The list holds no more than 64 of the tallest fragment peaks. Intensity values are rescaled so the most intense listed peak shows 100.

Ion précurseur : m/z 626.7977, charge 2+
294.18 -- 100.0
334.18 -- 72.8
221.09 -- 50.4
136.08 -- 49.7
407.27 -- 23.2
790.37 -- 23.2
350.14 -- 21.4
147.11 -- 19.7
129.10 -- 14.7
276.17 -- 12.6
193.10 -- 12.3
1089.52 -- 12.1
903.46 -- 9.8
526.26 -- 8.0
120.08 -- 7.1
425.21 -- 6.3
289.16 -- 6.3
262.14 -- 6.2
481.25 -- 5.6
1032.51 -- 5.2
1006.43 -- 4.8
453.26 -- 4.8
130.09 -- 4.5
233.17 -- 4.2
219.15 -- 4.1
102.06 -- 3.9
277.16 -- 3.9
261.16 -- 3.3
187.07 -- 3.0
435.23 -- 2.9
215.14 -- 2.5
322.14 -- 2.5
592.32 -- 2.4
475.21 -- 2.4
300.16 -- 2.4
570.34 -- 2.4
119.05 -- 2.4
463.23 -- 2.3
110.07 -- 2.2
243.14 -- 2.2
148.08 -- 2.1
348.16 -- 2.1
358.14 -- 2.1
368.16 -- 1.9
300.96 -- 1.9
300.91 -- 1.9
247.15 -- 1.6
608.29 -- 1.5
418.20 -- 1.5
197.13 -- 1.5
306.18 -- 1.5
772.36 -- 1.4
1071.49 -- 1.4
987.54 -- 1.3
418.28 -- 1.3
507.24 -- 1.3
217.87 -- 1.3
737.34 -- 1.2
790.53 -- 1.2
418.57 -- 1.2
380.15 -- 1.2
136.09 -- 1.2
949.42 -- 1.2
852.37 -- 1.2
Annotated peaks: 102.06: imm E, 129.10: y1-H2O, 130.09: y1-NH3, 136.08: imm Y, 147.11: y1, 187.07: GE internal, 193.10: a2, 215.14: EI-CO internal, 221.09: b2, 243.14: EI internal, 262.14: y2, 277.16: IY internal, 300.16: GEI internal, 322.14: a3, 350.14: b3, 380.15: TYD internal, 425.21: y3, 435.23: a4, 463.23: b4, 526.26: y4, 772.36: y6-H2O, 790.37: y6, 903.46: y7, 1032.51: y8, 1089.52: y9
Suggested sequence: YGEIYTTYDK (almost certain)
Elemental formula: C58H81N11O20
Precursor mass error: +11.9 ppm
Matched intensity: 48%
Cleavages seen: 8 of 9
Neutral mass: 1251.581 Da
Residues whose order the peaks leave open: Y5-T6

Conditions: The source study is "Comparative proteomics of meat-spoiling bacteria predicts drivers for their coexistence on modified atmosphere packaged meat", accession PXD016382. Proteolysis was carried out with trypsin. Measured on Q Exactive HF-X (HCD).